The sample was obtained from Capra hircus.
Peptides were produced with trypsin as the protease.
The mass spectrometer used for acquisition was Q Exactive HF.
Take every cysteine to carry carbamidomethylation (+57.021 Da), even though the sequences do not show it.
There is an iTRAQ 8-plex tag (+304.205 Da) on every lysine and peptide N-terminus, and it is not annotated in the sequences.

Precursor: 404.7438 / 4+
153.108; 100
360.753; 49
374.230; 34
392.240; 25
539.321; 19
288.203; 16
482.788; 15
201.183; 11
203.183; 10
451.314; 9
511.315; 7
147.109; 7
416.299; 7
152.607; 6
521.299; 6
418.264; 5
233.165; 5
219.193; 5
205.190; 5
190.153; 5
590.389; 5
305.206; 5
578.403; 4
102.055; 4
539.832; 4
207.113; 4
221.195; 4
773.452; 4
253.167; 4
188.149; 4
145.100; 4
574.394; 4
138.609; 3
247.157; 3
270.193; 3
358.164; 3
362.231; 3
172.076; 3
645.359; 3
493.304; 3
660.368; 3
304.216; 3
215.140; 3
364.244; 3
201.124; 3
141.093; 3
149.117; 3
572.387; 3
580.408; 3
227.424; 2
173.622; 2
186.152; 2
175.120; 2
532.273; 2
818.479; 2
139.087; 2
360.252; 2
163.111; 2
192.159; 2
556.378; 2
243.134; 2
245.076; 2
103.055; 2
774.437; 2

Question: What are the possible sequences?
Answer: SFLEDIRK, secure

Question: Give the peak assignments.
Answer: 451.31 [y1], 304.22 [y2²⁺], 360.75 [y3²⁺], 418.26 [y4²⁺], 482.79 [y5²⁺], 392.24 [b1], 539.32 [b2], 590.39 [y2-NH3], 521.30 [b2-H2O], 364.24 [a1], 511.32 [a2], 102.06 [immonium E]

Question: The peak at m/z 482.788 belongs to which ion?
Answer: The m/z 482.788 peak is y5²⁺, meaning the last 5 residues (EDIRK), charge 2+.

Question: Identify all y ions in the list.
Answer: y1, y2, y3, y4 and y5.

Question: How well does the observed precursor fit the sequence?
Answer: The deviation from the calculated m/z of 404.7461 is -5.8 ppm.